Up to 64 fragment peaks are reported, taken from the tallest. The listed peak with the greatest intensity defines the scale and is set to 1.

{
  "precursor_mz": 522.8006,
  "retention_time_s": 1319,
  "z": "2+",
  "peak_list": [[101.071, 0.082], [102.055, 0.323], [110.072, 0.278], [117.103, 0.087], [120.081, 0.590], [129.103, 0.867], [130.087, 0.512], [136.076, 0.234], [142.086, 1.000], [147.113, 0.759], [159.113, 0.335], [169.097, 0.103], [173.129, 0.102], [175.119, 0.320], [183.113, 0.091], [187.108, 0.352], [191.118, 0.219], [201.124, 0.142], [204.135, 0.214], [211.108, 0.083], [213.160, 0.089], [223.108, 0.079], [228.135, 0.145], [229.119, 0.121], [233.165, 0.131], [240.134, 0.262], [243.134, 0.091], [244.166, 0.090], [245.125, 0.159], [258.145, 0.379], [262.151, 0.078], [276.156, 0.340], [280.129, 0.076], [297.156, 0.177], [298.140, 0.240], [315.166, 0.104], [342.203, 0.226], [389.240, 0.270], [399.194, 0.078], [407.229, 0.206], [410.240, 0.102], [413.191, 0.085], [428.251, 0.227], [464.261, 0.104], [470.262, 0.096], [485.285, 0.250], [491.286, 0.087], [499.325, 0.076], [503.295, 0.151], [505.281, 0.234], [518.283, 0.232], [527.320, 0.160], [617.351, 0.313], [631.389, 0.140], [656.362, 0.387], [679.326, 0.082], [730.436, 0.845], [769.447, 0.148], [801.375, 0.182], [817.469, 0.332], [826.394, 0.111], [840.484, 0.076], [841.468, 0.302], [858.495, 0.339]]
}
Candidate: K(cm)QLVEIEK (medium)
Measured neutral mass: 1043.587 Da
Assigned peaks: y1-H2O 129.103; y6 730.436; y1 147.113; y1-NH3 130.087; b5 656.362; y2-H2O 258.145; y2 276.156; y7 858.495; a1 159.113; Imm-E 102.055; y5 617.351; y7-NH3 841.468; y3 389.240; b2-NH3 298.140; y4 518.283; b3 428.251; internal-LVE 342.203; b2-H2O 297.156; b4 527.320; b6 769.447; internal-VE-CO 201.124; internal-VE 229.119; b2 315.166; b3-H2O 410.240; internal-QLVE 470.262; internal-EI 243.134; internal-LV 213.160; internal-VE-H2O 211.108; Imm-Q 101.071; a4 499.325; y7-H2O 840.484

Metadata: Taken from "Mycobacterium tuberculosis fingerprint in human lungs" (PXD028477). Organisms in this study: Homo sapiens and Mycobacterium tuberculosis H37Rv. Sample details: material: exhaled breath condensate; extract: total protein, trypsin digest. Protease used: trypsin. These spectra were measured on Q Exactive HF-X.